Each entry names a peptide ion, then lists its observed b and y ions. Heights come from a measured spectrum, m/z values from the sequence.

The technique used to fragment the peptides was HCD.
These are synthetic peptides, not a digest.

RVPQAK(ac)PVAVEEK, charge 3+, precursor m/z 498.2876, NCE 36
147.113	10	y1
256.177	13	b2
276.155	14	y2
361.719	6	b6++
386.216	10	y7++
405.198	15	y3
481.288	18	b4
504.266	17	y4
552.325	48	b5
575.304	41	y5
674.372	14	y6
722.431	24	b6
771.425	100	y7
941.530	1	y8

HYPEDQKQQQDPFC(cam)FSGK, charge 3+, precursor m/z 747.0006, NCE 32
147.113	4	y1
204.134	9	y2
291.166	16	y3
301.130	100	b2
421.697	2	y7++
438.235	13	y4
598.265	23	y5
642.252	4	b5
699.308	3	b11++
745.334	3	y6
770.310	3	b6
799.375	4	y13++
842.387	68	y7
957.413	15	y8
969.936	39	y16++
1051.468	9	y17++
1085.472	4	y9
1213.531	4	y10
1341.589	6	y11

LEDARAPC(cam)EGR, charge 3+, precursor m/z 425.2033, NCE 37
175.119	11	y1
232.140	29	y2
243.134	4	b2
309.637	8	y5++
345.155	2	y6++
361.183	4	y3
423.206	3	y7++
458.725	100	y8++
516.238	34	y9++
521.214	6	y4
580.759	23	y10++
618.266	36	y5
689.304	24	y6

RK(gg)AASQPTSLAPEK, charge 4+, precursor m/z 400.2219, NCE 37
147.113	21	y1
187.108	8	y3++
222.626	1	y4++
235.645	2	b3++
271.164	6	b4++
276.155	19	y2
285.159	2	b7+++
314.680	6	b5++
373.208	100	y3
378.709	3	b6++
427.236	2	b7++
444.245	32	y4
470.283	6	b3
541.320	17	b4
557.329	5	y5
628.353	11	b5
644.361	14	y6
726.384	1	b13++
745.409	2	y7
756.411	27	b6

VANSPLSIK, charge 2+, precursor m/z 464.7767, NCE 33
147.113	11	y1
171.113	56	b2
260.197	6	y2
279.186	2	y5++
285.156	6	b3
347.229	23	y3
372.188	3	b4
460.313	4	y4
557.366	59	y5
644.398	35	y6
758.441	100	y7
829.478	70	y8

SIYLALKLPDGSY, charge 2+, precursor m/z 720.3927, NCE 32
182.081	51	y1
201.123	39	b2
269.113	12	y2
364.187	45	b3
390.200	2	y7++
441.162	2	y4
477.271	10	b4
538.214	100	y5
548.308	13	b5
651.298	23	y6
661.392	4	b6
779.393	26	y7
892.477	30	y8
902.571	12	b8
963.515	41	y9
1076.599	14	y10
1114.651	7	b10
1239.662	14	y11

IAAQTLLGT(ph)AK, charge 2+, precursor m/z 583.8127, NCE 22
147.113	8	y1
185.128	78	b2
218.150	7	y2
256.166	30	b3
384.224	22	b4
399.164	13	y3
456.185	42	y4
485.272	14	b5
491.752	41	y9++
527.271	9	y10++
569.269	38	y5
598.356	19	b6
682.354	30	y6
711.440	13	b7
768.461	4	b8
783.401	64	y7
911.460	16	y8
982.497	100	y9
1053.534	33	y10

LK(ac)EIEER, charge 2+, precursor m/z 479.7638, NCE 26
175.119	5	y1
284.197	37	b2
304.162	13	y2
413.239	11	b3
423.222	24	y6++
433.204	11	y3
526.324	2	b4
546.288	23	y4
675.331	100	y5
845.436	25	y6

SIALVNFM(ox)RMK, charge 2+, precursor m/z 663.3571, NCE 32
147.113	13	y1
201.123	63	b2
272.160	100	b3
278.153	2	y2
385.245	26	b4
421.704	4	y6++
434.254	8	y3
471.238	10	y7++
484.313	4	b5
527.780	19	y8++
563.299	40	y9++
581.290	6	y4
619.841	3	y10++
728.358	13	y5
842.401	50	y6
892.460	1	b8
941.470	37	y7
1048.561	1	b9
1054.554	16	y8
1125.591	31	y9
1179.601	1	b10

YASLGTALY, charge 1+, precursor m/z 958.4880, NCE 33
182.081	15	y1
235.108	74	b2
295.165	45	y2
322.140	100	b3
366.202	7	y3
435.224	15	b4
492.245	10	b5
524.271	4	y5
593.293	19	b6
637.356	4	y6
664.330	34	b7
777.414	10	b8

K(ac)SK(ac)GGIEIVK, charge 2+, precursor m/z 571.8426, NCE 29
147.113	59	y1
246.181	34	y2
258.145	40	b2
359.265	13	y3
428.250	21	b3
443.274	4	y8++
486.790	29	y9++
658.413	4	y6
715.435	69	y7
784.420	36	b7
885.540	24	y8
897.504	43	b8
972.572	100	y9
996.572	22	b9

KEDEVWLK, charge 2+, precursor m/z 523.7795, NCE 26
147.113	65	y1
258.145	7	b2
260.197	28	y2
373.172	11	b3
394.185	5	b6++
446.276	20	y3
502.214	7	b4
545.345	14	y4
601.283	19	b5
674.387	15	y5
787.362	34	b6
789.414	59	y6
900.446	48	b7
918.457	100	y7

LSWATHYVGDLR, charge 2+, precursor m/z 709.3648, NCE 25
175.119	8	y1
201.123	2	b2
288.203	100	y2
387.203	3	b3
430.225	3	y7++
460.251	9	y4
516.267	9	y9++
559.320	8	y5
609.307	34	y10++
652.823	19	y11++
696.346	9	b6
722.383	20	y6
859.442	25	y7
958.478	11	b8
960.490	27	y8
1031.527	12	y9
1130.526	48	b10

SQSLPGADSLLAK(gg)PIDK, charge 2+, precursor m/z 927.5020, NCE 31
147.113	5	y1
216.098	97	b2
262.140	18	y2
303.130	89	b3
375.224	5	y3
416.214	7	b4
472.277	98	y4
513.267	6	b5
671.372	2	y12++
714.414	42	y5
719.899	100	y13++
776.441	13	y14++
785.452	39	y6
819.957	3	y15++
854.449	2	b16++
898.536	29	y7
956.468	3	b10
1011.620	8	y8
1098.652	20	y9
1140.589	2	b12
1213.679	13	y10
1284.716	4	y11
1341.737	11	y12
1382.727	5	b13
1438.790	97	y13
1638.906	3	y15